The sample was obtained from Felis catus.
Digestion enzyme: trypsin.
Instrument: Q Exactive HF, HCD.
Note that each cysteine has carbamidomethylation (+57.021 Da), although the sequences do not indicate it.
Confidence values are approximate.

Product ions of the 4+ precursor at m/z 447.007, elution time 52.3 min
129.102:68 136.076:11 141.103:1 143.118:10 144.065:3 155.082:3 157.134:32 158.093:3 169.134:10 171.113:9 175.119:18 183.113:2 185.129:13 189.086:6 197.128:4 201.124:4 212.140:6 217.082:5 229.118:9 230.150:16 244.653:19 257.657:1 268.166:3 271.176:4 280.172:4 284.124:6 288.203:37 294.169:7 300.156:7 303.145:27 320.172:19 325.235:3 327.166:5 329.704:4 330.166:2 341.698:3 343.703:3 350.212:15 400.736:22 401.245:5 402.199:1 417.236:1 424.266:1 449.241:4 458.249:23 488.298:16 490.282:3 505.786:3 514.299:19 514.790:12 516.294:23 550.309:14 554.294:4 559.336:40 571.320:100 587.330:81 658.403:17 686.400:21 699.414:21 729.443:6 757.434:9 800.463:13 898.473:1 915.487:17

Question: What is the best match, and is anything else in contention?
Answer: YRPVAVALDTKGPEIR (firm, 99%)

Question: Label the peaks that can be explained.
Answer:
y1: 175.119
y2: 288.203
y4: 514.299
y5: 571.320
y6: 699.414
y6++: 350.212
y7: 800.463
y7++: 400.736
y8: 915.487
y8++: 458.249
y9++: 514.790
y10++: 550.309
b2: 320.172
b4: 516.294
b5: 587.330
b5++: 294.169
b6: 686.400
b6++: 343.703
b7: 757.434
y1-NH3: 158.093
y2-NH3: 271.176
y5-NH3: 554.294
y6-NH3++: 341.698
y8-H2O++: 449.241
y9-H2O++: 505.786
b2-NH3: 303.145
a4: 488.298
a5: 559.336
a6: 658.403
a7: 729.443
internal VA-CO: 143.118
internal GP: 155.082
internal AL-CO: 157.134
internal PV-CO: 169.134
internal VA: 171.113
internal AL: 185.129
internal DT-CO: 189.086
internal PV: 197.128
internal LD-CO: 201.124
internal TK-H2O: 212.140
internal DT: 217.082
internal LD: 229.118
internal TK: 230.150
internal PVA: 268.166
internal GPE: 284.124
internal ALD: 300.156
internal LDT: 330.166
internal DTKG: 402.199
internal RPVA: 424.266
Y immonium: 136.076

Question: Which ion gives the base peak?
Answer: The signal at m/z 571.320 corresponds to y5, namely the last 5 residues (GPEIR), charge 1+.

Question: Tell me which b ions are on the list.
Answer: b2, b4, b5, b6 and b7.